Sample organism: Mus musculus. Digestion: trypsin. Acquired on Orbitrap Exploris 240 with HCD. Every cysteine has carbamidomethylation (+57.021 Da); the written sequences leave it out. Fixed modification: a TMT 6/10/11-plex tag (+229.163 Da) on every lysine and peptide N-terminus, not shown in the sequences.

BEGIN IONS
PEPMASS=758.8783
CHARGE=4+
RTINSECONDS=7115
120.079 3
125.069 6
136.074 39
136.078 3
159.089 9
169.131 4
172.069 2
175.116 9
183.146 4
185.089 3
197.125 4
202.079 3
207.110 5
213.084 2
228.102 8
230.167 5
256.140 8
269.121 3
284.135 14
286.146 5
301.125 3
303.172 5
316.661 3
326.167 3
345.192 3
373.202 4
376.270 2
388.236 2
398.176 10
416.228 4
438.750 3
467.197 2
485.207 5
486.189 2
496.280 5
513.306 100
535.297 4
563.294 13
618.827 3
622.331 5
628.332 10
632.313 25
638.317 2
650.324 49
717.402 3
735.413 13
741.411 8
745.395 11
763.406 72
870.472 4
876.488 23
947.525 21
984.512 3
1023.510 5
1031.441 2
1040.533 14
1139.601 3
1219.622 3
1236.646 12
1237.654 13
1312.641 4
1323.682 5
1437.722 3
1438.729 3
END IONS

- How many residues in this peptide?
  Residue count: 25.

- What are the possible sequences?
  DAFSLLAYSDPWNSPVGNQLDPIQR
Conf.: 0.99

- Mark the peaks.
  175.116 y1
303.172 y2
513.306 y4
628.332 y5
741.411 y6
1040.533 y9
1139.601 y10
1236.646 y11
618.827 y11 2+
1323.682 y12
1437.722 y13
345.192 b1
416.228 b2
563.294 b3
650.324 b4
763.406 b5
876.488 b6
947.525 b7
1312.641 b10
286.146 y2-NH3
496.280 y4-NH3
1023.510 y9-NH3
1219.622 y11-NH3
632.313 b4-H2O
745.395 b5-H2O
388.236 a2
535.297 a3
622.331 a4
735.413 a5
169.131 internal-PV-CO
172.069 internal-GN
185.089 internal-SP
197.125 internal-PV
202.079 internal-NS
213.084 internal-DP
256.140 internal-PW-CO
284.135 internal-PW
301.125 internal-WN
326.167 internal-LDP
398.176 internal-PWN
485.207 internal-PWNS
486.189 internal-SDPW
120.079 imm(F)
136.074 imm(Y)
159.089 imm(W)
230.167 whole tag
1237.654 y11 iso1
1438.729 y13 iso1

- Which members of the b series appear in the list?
  b1, b2, b3, b4, b5, b6, b7 and b10.